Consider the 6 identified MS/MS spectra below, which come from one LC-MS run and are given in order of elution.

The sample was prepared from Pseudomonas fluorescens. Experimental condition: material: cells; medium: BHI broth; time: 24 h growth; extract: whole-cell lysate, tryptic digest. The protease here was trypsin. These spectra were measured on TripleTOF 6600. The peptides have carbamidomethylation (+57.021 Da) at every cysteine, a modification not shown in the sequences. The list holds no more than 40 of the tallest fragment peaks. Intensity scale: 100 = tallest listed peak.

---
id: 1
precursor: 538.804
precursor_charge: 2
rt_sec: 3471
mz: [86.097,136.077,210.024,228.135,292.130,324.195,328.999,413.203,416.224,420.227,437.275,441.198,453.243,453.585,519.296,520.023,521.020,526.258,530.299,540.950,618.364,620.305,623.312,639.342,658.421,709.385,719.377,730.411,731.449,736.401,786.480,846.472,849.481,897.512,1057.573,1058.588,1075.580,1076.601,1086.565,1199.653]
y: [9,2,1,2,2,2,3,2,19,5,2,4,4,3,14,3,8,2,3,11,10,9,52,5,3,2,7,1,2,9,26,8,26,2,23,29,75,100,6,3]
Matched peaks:
- imm. L/I, 86.097
- imm. Y, 136.077
- b2+, 228.135
- b3-NH3+, 324.195
- b4-NH3+, 437.275
- y4+, 526.258
- precursor-NH3++, 530.299
- y5+, 623.312
- y6-NH3+, 719.377
- y6+, 736.401
- y7+, 849.481
- precursor+, 1076.601
Top hit: QVILPTYSR (confidence 90%)
Modified residues: none
Looks chimeric with: QTDLVVAMAK, charge 2, m/z 538.29; its peaks: y4+ 420.227, y5+ 519.296, y6+ 618.364, y7+ 731.449, y8+ 846.472

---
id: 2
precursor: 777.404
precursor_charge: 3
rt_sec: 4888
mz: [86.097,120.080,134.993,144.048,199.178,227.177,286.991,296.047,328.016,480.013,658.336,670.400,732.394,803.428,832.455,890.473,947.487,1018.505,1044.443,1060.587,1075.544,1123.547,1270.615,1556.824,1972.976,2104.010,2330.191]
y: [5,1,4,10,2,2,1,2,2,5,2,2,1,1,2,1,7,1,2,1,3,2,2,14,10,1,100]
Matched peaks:
- imm. L/I, 86.097
- imm. F, 120.080
- a2+, 199.178
- b2+, 227.177
- y17+++, 658.336
- y7+, 832.455
- y8+, 947.487
- y9+, 1060.587
- b10+, 1123.547
- b11+, 1270.615
- y17+, 1972.976
- y18+, 2104.010
- precursor+, 2330.191
Top hit: LLMPHVSTEDFIDACKQVVK (confidence 90%)
Modified residues: only the fixed ones

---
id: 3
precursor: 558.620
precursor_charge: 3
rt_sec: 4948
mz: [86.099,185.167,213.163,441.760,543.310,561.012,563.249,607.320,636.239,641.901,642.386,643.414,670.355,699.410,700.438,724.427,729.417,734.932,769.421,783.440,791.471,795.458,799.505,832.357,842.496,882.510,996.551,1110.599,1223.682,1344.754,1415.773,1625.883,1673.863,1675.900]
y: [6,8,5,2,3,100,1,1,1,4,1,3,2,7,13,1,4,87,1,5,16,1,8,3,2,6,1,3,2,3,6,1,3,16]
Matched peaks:
- imm. L/I, 86.099
- y5+, 543.310
- b5+, 636.239
- y6+, 642.386
- y7+, 729.417
- b7+, 832.357
- y8+, 842.496
Top hit: M[Oxidation]DFPEPVISVAVEPK (confidence 90%)
Modified residues: oxidation on M1

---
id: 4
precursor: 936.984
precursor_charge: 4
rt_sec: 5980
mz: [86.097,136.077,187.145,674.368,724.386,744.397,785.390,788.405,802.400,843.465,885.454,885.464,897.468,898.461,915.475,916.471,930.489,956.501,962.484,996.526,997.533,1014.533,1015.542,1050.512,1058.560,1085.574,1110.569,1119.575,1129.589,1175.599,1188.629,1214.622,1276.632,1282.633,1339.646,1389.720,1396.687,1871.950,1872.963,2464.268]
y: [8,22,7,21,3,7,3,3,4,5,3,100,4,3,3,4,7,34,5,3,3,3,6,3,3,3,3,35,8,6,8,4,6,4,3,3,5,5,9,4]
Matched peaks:
- imm. L/I, 86.097
- imm. Y, 136.077
- a2+, 187.145
- y6+, 674.368
- y7+, 788.405
- b8+, 802.400
- y8+, 885.464
- b9-H2O+, 897.468
- b9-NH3+, 898.461
- b9+, 915.475
- y9+, 956.501
- b10-H2O+, 996.526
- b10-NH3+, 997.533
- b10+, 1014.533
- y29+++, 1015.542
- b11+, 1085.574
- y10+, 1119.575
- b12+, 1214.622
- y11+, 1282.633
- y12+, 1339.646
- y13+, 1396.687
- precursor++, 1872.963
Top hit: TLTANEATIVAELNAVQGKPVDIGGYYAPNPELTSK (confidence 90%)
Modified residues: none

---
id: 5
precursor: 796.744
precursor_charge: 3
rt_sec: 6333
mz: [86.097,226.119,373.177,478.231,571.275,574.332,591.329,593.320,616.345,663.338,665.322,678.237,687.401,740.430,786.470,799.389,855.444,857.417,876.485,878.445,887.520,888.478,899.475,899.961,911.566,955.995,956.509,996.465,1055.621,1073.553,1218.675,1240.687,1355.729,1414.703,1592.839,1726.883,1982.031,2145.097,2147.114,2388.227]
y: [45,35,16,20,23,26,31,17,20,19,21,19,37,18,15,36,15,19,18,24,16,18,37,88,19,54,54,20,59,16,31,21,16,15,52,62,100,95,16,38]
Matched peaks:
- imm. L/I, 86.097
- b3-H2O+, 226.119
- b5+, 478.231
- y5+, 593.320
- y17++, 899.475
- y18++, 955.995
- y11+, 1218.675
- y12+, 1355.729
- y16+, 1726.883
- y19+, 1982.031
- y20+, 2145.097
- precursor+, 2388.227
Top hit: ATAYALAADGQHGVENLLDIFAK (confidence 90%)
Modified residues: none

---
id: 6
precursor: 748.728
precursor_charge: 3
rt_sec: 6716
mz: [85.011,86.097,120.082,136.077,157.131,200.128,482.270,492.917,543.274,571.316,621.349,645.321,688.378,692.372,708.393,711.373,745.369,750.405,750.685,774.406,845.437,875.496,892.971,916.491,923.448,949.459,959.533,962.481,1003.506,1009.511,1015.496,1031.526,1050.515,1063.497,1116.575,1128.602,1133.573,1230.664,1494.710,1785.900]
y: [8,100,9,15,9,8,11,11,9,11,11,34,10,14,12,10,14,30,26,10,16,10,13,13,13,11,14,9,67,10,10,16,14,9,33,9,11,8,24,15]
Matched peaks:
- imm. L/I, 86.097
- imm. F, 120.082
- imm. Y, 136.077
- y4+, 482.270
- y5+, 645.321
- y7+, 845.437
- y8+, 916.491
- y9+, 1003.506
- b9+, 1015.496
- y10+, 1116.575
- b10+, 1128.602
Top hit: QQSLTLTENLLSATVYSFTK (confidence 90%)
Modified residues: none